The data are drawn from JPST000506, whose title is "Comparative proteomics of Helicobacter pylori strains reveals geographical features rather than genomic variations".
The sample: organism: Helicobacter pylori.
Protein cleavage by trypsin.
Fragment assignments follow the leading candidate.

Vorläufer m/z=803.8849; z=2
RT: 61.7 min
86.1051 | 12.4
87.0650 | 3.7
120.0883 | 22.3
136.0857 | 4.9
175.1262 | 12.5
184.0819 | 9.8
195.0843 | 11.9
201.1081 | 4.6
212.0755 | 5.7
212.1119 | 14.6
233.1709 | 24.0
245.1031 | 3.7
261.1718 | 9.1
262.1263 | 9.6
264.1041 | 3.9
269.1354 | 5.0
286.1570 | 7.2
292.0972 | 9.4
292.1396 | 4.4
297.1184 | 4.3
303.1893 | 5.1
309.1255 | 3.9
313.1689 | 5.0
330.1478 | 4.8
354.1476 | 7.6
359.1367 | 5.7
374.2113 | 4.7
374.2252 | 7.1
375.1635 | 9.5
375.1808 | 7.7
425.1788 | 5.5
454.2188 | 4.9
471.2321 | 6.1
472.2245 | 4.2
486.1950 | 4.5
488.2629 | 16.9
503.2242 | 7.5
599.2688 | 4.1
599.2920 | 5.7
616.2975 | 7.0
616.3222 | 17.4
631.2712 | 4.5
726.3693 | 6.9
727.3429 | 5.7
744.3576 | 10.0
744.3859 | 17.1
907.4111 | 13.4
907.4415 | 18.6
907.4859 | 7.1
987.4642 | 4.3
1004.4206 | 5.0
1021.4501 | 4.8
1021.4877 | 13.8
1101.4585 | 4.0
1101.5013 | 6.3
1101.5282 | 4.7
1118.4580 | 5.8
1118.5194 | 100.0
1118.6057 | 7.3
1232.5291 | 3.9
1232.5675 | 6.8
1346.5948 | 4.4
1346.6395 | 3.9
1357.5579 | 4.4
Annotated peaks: 1118.5194 y9, 907.4415 y7, 616.3222 y5, 744.3859 y6, 488.2629 y4, 1021.4877 y8, 503.2242 internal-PNYQ, 286.1570 y2-NH3, 1232.5675 y10, 1101.5013 b9-H2O, 471.2321 b4-H2O, 599.2920 y5-NH3, 727.3429 y6-NH3, 454.2188 y7^2, 374.2113 y3, 472.2245 b4-NH3, 1346.6395 y11
Sequence: LFNNPNYQQNAQR [high, 99%]
Mods: none | Theoretical neutral mass: 1605.7648 Da | Error: -5.9 ppm | Matched intensity: 42% | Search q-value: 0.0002 | Protein match: UPF0323 lipoprotein HP_0232 (HP_0232, O25018) | Protein positions: 147-159 | Species: Helicobacter pylori | Observed mass: 1605.755 Da